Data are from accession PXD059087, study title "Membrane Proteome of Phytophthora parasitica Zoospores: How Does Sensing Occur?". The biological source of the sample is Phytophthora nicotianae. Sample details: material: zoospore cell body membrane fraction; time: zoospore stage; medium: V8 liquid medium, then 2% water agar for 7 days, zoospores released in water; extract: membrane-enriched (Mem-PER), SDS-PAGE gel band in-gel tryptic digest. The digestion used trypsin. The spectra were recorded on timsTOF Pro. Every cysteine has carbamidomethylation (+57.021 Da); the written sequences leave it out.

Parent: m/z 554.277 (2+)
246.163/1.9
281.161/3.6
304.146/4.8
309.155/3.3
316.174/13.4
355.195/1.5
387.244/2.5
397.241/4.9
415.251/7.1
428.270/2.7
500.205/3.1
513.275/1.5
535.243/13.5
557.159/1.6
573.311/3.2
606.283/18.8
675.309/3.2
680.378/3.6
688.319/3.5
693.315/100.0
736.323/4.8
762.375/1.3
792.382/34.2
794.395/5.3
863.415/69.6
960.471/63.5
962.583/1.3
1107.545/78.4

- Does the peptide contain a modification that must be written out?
  No, none to report.

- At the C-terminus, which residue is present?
  Arginine (R).

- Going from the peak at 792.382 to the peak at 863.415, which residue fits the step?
  The match is alanine (A): gap 71.033, residue mass 71.037.

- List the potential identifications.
  FPAVSASSDAR [firm]

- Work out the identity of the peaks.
  693.315	y7
1107.545	prec
863.415	y9
960.471	y10
792.382	y8
606.283	y6
535.243	y5
675.309	y7-H2O
355.195	int PAVS

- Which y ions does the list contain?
  y5, y6, y7, y8, y9 and y10.

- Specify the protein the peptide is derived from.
  1,3-beta-glucan synthase (L914_15783, W2MQK8), residues 678 to 688 (other genes whose proteins hold it: 2).

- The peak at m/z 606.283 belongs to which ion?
  The signal at m/z 606.283 is annotated y6: the last 6 residues (ASSDAR), charge 1+.

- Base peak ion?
  The peak at m/z 693.315 is y7: the last 7 residues (SASSDAR), charge 1+.